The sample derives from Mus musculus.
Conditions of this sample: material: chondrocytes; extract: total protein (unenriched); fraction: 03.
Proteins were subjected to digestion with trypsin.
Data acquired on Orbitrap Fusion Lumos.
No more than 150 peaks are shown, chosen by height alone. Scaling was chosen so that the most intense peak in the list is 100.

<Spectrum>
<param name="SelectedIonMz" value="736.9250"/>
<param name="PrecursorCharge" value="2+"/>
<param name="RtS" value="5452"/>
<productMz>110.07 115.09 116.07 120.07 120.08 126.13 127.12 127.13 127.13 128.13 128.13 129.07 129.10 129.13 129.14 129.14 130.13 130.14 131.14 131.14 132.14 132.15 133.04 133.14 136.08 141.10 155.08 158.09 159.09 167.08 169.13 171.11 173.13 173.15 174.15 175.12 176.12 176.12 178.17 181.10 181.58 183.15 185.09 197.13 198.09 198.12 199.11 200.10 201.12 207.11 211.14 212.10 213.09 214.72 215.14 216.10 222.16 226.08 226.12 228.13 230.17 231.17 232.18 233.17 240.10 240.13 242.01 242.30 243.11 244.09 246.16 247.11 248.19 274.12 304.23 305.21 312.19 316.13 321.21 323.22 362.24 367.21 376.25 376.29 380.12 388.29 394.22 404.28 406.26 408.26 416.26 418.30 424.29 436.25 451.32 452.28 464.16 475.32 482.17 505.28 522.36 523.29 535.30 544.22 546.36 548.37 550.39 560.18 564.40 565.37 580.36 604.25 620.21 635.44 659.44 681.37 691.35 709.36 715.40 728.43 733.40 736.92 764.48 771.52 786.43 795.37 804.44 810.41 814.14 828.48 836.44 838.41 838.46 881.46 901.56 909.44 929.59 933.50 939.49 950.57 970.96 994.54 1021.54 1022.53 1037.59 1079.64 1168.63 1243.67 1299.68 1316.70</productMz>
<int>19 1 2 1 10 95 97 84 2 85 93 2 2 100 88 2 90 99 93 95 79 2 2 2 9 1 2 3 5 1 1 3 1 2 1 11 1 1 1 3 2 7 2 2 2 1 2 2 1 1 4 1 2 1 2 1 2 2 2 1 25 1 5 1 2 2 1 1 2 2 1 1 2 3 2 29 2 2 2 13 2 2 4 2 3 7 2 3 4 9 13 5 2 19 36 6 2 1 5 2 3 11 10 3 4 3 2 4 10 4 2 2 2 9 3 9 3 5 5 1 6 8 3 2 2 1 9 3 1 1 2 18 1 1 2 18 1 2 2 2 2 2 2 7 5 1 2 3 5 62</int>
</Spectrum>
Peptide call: (tmtpro)-MSWEALK(tmtpro) (prob. 0.99)
Molecular formula: C55[13C]14H111N11[15N]4O17S
Marked peaks: 126.13 tag reporter | 127.12 tag reporter | 127.13 tag reporter | 127.13 tag reporter | 128.13 tag reporter | 128.13 tag reporter | 129.13 tag reporter | 129.14 tag reporter | 129.14 tag reporter | 130.13 tag reporter | 130.14 tag reporter | 131.14 tag reporter | 131.14 tag reporter | 132.14 tag reporter | 132.15 tag reporter | 133.14 tag reporter | 159.09 imm W | 305.21 cleaved tag | 408.26 a1 | 436.25 b1 | 451.32 y1 | 505.28 b2-H2O | 523.29 b2 | 564.40 y2 | 635.44 y3 | 681.37 a3 | 691.35 b3-H2O | 709.36 b3 | 764.48 y4 | 810.41 a4 | 838.41 b4 | 881.46 a5 | 909.44 b5 | 950.57 y5 | 994.54 a6 | 1022.53 b6 | 1037.59 y6